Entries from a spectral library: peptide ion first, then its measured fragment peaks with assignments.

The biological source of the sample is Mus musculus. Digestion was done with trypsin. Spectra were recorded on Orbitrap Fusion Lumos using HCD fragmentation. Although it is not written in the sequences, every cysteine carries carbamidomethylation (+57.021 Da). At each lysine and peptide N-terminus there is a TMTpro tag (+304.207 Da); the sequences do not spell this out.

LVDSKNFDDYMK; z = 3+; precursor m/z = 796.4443
110.0714:54
136.0757:10 = Y immonium
173.1494:8
178.1660:7
178.2560:19
178.2661:14
230.1704:63
232.1772:26
251.1505:7
305.2143:54 = cleaved tag
323.2253:17
388.2891:18
390.3046:24 = a1
418.2990:50 = b1
435.7588:17
449.7572:96
451.3201:100 = y1
506.3004:34
517.3668:22 = b2
522.3125:7
541.8176:40
550.3903:31
576.3275:37
577.3238:8
582.3602:17 = y2
585.3333:19
592.3280:15
632.3942:40 = b3
632.8694:13
642.3878:7
648.3630:23
649.4583:17
745.4235:47 = y3
761.4482:84
764.4390:13 = b8++
775.4598:8
778.4991:14
790.7821:7
791.1058:8
805.9594:12
821.4118:9
821.9501:24 = b9++
822.4540:27 = b9++ iso1
849.5398:14
860.4505:24 = y4
878.4662:14 = y9++
882.5098:8
901.5450:7
903.9854:17
936.4852:7
975.4805:9 = y5
986.0124:9
1034.6158:14
1080.0780:8
1105.6429:7
1106.0826:12
1114.0955:20
1114.5968:55
1128.6184:7
1236.5879:8 = y7
1237.6003:11 = y7 iso1
1369.7350:8
1370.7473:8
1596.7860:11
How sure: very high, 99%

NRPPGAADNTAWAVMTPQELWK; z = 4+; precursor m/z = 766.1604
104.0528:3 = M immonium
115.0865:3
159.0917:34 = W immonium
178.2557:7
178.2655:7
187.0869:3
198.1241:4 = internal PQ-CO
203.1215:2
226.1188:21 = internal PQ
230.1705:5
233.0954:4 = internal MT
258.1087:2 = internal QE
258.1239:5 = internal AW
305.2152:4 = cleaved tag
310.6901:3 = y2-NH3++
323.2254:2
327.1668:3 = internal TPQ
355.1615:23 = internal PQE
388.2879:3
427.5610:4
451.3202:48 = y1
468.2459:7 = internal PQEL
519.2707:7
542.2978:10 = b8++
542.9485:7
552.8228:8 = y6++
575.3575:2 = b2
599.3177:8 = b9++
627.8303:3
635.8434:4
637.3999:50 = y2
640.8381:6 = b10-H2O++
649.3483:3
649.8430:24 = b10++
663.3502:4
671.3646:5
676.3565:6 = b11-H2O++
684.8593:5
685.3615:97 = b11++
713.8718:5
719.8735:4
749.3900:15
750.4833:16 = y3
756.4023:3
764.4059:9
769.8911:2 = b12-NH3++
778.4017:44 = b12++
799.9196:4
813.9202:100 = b13++
849.4523:4
861.5179:2 = y4-H2O
863.4540:38 = b14++
879.5280:10 = y4
928.9745:9 = b15++
957.4905:3
979.4993:3 = b16++
979.9957:5 = b16++ iso1
990.5554:2 = y5-NH3
1007.5833:3 = y5
1069.6019:2
1083.5819:3 = b8
1104.6384:23 = y6
1205.6909:2 = y7
1369.7200:6 = b11
How sure: very high, 99%

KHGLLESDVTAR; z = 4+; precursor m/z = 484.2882
102.0551:4 = E immonium
110.0714:18 = H immonium
143.1179:4
158.0923:6 = y1-NH3
169.1336:7
173.0923:4 = internal TA
175.1190:26 = y1
178.2556:4
178.2655:4
215.1396:5 = internal LE-CO
229.1298:6 = y2-NH3
230.1705:6
243.1341:4 = internal LE
246.1562:7 = y2
254.1502:3
282.8653:47
292.1970:64 = b2+++
301.8724:12
305.2156:6 = cleaved tag
310.8700:6
311.2040:90 = b3+++
323.2249:3
330.1779:8 = y3-NH3
339.5672:43
347.2039:29 = y3
348.8987:18 = b4+++
355.2641:8
369.2621:43 = b1++
386.5943:3 = b5+++
388.2888:4
418.2991:5
423.7942:7
437.7911:22 = b2++
444.3094:3
446.2726:43 = y4
451.3205:15
452.3023:5
465.8020:7
466.3026:100 = b3++
508.8471:26
520.3060:10
522.8448:49 = b4++
550.3892:8
561.2994:20 = y5
565.3889:4
579.3887:11 = b5++
591.3794:7
619.3743:18
636.4004:10
643.9066:3 = b6++
648.3321:55 = y6
744.9384:6 = b8++
759.3643:14 = y7-H2O
776.4772:3
777.3748:45 = y7
807.4924:7
808.4509:5
810.5006:4
811.4556:22
812.5206:6
813.5075:8
814.3798:4
814.4705:4
890.4604:22 = y8
How sure: very high, 99%